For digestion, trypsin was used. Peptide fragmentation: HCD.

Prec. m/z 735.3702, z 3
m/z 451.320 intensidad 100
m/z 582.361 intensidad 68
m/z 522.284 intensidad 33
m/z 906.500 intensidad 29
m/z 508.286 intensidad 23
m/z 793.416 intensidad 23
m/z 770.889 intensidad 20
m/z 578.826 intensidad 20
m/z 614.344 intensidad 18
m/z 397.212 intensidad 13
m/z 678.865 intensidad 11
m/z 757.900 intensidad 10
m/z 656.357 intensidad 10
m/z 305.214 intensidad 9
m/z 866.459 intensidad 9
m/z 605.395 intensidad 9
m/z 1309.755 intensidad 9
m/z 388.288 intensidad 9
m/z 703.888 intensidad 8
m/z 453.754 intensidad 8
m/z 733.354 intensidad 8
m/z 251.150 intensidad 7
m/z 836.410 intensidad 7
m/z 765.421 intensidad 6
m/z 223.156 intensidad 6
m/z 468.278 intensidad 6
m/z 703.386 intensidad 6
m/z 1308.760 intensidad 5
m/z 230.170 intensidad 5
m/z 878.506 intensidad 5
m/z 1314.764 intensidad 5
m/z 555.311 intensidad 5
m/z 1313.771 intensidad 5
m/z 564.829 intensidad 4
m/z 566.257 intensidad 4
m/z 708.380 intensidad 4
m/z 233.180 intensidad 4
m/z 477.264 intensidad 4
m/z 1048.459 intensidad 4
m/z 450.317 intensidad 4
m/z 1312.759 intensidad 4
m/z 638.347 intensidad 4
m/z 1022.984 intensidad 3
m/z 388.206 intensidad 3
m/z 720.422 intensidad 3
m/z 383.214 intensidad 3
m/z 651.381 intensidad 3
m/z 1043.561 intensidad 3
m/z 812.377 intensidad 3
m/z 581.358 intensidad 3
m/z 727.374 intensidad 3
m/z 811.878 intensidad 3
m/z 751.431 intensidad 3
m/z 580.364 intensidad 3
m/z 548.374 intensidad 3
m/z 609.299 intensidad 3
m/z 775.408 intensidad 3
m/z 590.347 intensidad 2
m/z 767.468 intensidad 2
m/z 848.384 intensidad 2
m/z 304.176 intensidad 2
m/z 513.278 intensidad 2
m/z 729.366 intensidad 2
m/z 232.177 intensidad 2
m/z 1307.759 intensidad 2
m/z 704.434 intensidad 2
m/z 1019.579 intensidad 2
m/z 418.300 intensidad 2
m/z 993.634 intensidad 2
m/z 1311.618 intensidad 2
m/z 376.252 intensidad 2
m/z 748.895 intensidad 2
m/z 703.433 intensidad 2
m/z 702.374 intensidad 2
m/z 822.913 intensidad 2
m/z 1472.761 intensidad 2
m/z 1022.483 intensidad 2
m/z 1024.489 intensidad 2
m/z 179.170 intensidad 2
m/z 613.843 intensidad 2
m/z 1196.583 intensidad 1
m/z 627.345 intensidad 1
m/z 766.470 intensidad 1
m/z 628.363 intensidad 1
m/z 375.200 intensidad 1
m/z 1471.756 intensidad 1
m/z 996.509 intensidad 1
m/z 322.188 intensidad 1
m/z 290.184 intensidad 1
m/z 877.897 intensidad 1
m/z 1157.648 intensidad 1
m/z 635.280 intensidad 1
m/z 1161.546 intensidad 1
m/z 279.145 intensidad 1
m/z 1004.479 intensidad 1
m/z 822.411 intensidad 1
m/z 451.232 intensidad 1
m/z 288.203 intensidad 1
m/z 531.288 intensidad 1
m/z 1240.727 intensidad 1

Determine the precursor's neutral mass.
The calculation (m/z − 1.00728) × 3 returns 2203.089 Da.

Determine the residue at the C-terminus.
Residue: lysine (K).

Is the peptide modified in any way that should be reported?
Yes, list a TMTpro tag on the N-terminus, trioxidation on C11 and a TMTpro tag on K13.

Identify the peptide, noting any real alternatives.
* [+304.2071]-YSTHLHLAEDC[+47.9847]MK[+304.2071], 90%

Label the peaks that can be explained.
223.156 int HL-CO
251.150 int HL
305.214 cleaved tag
322.188 int HLA
388.206 b4-H2O++
397.212 b4++
451.232 int HLAE
451.320 y1
453.754 b5++
468.278 b1
513.278 b6-H2O++
522.284 b6++
555.311 b2
578.826 b7++
582.361 y2
614.344 b8++
628.363 a3
638.347 b3-H2O
656.357 b3
678.865 b9++
727.374 b10-H2O++
729.366 p-H2O+++
733.354 y3
765.421 a4
775.408 b4-H2O
793.416 b4
811.878 b11++
812.377 b11++ isotope
848.384 y4
878.506 a5
906.500 b5
1043.561 b6
1048.459 y6
1161.546 y7
1471.756 b10
1472.761 b10 isotope

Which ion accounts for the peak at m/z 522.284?
Assignment for m/z 522.284: b6++, i.e. the first 6 residues (YSTHLH), charge 2+.

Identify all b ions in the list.
b1, b2, b3, b4, b5, b6, b7, b8, b9, b10 and b11.

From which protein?
Syntaxin-binding protein 1 (Stxbp1, O08599), residues 344 to 356.